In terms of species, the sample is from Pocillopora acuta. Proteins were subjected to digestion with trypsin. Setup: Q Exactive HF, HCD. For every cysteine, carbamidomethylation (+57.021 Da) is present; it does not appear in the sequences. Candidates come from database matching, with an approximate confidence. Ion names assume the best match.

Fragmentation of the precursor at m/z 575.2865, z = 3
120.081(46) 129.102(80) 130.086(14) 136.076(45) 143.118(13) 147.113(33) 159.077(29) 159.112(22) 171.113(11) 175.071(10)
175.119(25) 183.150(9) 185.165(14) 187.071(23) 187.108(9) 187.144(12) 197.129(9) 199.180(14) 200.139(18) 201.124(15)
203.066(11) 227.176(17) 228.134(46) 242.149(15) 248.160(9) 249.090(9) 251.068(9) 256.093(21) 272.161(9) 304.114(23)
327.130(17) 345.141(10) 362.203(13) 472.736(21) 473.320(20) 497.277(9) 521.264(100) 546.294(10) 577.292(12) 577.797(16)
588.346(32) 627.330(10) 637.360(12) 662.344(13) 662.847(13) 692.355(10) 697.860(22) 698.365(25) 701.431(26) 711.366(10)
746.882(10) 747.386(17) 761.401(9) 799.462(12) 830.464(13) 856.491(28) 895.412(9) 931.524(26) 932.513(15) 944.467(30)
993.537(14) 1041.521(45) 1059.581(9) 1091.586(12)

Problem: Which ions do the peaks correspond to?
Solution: 175.071 (a2) | 175.119 (y1) | 200.139 (y3-NH3²⁺) | 203.066 (b2) | 304.114 (b3) | 473.320 (y4) | 588.346 (y5) | 637.360 (y11²⁺) | 701.431 (y6) | 761.401 (y13²⁺) | 931.524 (y8) | 1059.581 (y9)

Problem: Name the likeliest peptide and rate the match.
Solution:
- SDTM[Oxidation]TLQTEIDGLKR (99%)

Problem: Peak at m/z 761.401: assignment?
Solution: m/z 761.401 represents y13²⁺, namely the last 13 residues (TMTLQTEIDGLKR), charge 2+.

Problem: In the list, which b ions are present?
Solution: b2 and b3.

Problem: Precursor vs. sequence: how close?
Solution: Against the calculated m/z of 575.2892, the error is -4.7 ppm.

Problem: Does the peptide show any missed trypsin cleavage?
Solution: Cleavage was missed after K14, for a total of 1.